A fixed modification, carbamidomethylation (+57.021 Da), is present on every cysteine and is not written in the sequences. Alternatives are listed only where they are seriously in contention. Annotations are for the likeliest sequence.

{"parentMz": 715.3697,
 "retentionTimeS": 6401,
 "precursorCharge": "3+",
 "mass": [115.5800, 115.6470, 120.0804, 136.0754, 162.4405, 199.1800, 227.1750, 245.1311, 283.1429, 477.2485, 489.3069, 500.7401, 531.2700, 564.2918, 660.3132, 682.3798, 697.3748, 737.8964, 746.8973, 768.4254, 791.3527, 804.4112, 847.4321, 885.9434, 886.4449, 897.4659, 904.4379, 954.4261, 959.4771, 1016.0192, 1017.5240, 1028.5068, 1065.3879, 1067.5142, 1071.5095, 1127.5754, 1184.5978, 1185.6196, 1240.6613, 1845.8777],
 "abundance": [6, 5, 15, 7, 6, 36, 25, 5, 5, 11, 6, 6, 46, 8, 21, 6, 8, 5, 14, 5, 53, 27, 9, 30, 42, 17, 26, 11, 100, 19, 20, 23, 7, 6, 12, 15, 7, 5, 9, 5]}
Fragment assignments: 531.27: y5, 660.31: y6, 791.35: y7, 904.44: y8, 1017.52: y9, 768.43: b8, 897.47: b9, 1028.51: b10, 1127.58: b11, 1240.66: b12, 199.18: int(LL-CO), 227.18: int(LL), 245.13: int(LM)
Possible peptides:
1) LAGQEGLVEMVLLMEPGAMR - 90%
Formula: C92H158N24O28S3
Mass error: +1.5 ppm
Explained intensity: 44%
Cleavages seen: 8 of 19
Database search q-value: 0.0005
Species: Homo sapiens

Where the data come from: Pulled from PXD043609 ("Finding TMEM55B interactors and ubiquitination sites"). The biological source of the sample is Homo sapiens. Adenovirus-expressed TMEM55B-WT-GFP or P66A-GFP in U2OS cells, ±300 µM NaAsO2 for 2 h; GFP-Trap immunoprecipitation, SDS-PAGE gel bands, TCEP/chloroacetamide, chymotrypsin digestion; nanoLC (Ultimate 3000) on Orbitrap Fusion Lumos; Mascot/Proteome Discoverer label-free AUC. Sample details: strain: U2OS; material: cells; genotype: overexpression of TMEM55B-GFP; extract: GFP immunoprecipitation, gel bands. Fragmentation by HCD; spectra measured on Orbitrap Fusion Lumos.